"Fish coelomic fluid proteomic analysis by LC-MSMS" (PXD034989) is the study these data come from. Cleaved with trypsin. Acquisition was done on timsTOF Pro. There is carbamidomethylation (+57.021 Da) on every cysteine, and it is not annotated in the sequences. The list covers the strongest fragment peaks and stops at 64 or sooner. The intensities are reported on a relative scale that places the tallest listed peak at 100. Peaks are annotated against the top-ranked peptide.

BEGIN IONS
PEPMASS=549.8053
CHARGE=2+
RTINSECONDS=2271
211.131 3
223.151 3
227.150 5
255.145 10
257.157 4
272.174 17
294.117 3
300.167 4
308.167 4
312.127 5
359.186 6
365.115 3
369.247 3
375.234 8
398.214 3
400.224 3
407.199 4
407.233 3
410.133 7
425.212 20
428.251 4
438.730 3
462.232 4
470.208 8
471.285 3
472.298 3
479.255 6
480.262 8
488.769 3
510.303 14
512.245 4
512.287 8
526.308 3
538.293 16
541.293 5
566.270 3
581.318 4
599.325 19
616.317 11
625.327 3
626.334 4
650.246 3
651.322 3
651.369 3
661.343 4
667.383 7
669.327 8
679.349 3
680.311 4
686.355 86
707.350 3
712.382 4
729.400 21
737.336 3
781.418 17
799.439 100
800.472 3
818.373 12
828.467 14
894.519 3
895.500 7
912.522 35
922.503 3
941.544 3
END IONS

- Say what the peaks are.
  375.234: y3+ +ISR; 512.287: y4+ +H; 599.325: y5+ +S; 686.355: y6+ +S; 799.439: y7+ +I; 400.224: y7++; 912.522: y8+ +L; 300.167: b2+ +WL; 581.318: y5-H2O+; 669.327: y6-NH3+; 894.519: y8-H2O+; 895.500: y8-NH3+; 272.174: a2+; 541.293: precursor-NH3++; 294.117: internal-SSH-H2O; 312.127: internal-SSH; 425.212: internal-ISSH

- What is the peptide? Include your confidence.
  WLISSHISR (confident, 99%)